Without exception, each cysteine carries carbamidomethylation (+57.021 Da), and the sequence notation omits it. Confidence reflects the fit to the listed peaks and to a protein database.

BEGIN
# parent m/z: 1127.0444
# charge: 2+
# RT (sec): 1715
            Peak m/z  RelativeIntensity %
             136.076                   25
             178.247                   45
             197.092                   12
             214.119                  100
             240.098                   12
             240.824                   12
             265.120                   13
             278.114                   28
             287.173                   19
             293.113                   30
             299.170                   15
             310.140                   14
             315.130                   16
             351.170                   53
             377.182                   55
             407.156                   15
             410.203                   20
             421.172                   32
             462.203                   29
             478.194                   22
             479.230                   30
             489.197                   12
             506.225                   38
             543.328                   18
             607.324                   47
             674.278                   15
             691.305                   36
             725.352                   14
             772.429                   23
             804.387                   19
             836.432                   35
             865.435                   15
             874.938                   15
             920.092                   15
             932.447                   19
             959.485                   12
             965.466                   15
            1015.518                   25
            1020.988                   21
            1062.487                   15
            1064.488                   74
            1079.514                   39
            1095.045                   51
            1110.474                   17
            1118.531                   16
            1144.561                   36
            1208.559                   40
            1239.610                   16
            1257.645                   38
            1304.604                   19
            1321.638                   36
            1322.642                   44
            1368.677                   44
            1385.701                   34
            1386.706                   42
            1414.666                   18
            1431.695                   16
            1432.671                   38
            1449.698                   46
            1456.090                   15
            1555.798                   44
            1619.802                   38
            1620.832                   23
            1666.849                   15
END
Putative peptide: VNYEQGIQLENETQKQM(ox)GK, almost certain, 99%
Modified residues: oxidation on M17; Monoisotopic mass: 2252.0743 Da; Error: -0.0 ppm; Share of listed intensity explained: 78%; Measured neutral mass: 2252.074 Da; Order taken from the database: V1-N2, T13-Q14, M17-K19
Fragment ions: 351.170 [y3] | 479.230 [y4] | 607.324 [y5] | 836.432 [y7] | 965.466 [y8] | 1079.514 [y9] | 1208.559 [y10] | 1321.638 [y11] | 1449.698 [y12] | 725.352 [y12++] | 1619.802 [y14] | 214.119 [b2] | 377.182 [b3] | 506.225 [b4] | 691.305 [b6] | 804.387 [b7] | 932.447 [b8] | 287.173 [y3-CH4SO] | 462.203 [y4-NH3] | 543.328 [y5-CH4SO] | 772.429 [y7-CH4SO] | 1015.518 [y9-CH4SO] | 1062.487 [y9-NH3] | 1144.561 [y10-CH4SO] | 1257.645 [y11-CH4SO] | 1304.604 [y11-NH3] | 1385.701 [y12-CH4SO] | 1431.695 [y12-H2O] | 1432.671 [y12-NH3] | 1555.798 [y14-CH4SO] | 865.435 [y15-H2O++] | 197.092 [b2-NH3] | 489.197 [b4-NH3] | 674.278 [b6-NH3] | 1095.045 [prec-CH4SO++] | 1118.531 [prec-NH3++] | 265.120 [int(YE-CO)] | 278.114 [int(NY)] | 293.113 [int(YE)] | 299.170 [int(QGI)] | 315.130 [int(EQG)] | 407.156 [int(NYE)] | 421.172 [int(YEQ)] | 478.194 [int(YEQG)] | 136.076 [Y immonium] | 1322.642 [y11 isotope] | 1386.706 [y12-CH4SO isotope]

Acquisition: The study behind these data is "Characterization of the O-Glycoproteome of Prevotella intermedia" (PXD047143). Sample: Prevotella intermedia ATCC 25611 = DSM 20706. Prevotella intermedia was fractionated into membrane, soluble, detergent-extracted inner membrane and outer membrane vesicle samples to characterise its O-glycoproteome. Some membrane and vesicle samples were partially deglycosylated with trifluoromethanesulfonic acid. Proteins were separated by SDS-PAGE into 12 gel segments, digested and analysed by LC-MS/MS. Conditions of this sample: strain: ATCC 25611. Enzyme used for proteolysis: trypsin. The data come from Orbitrap Fusion Lumos.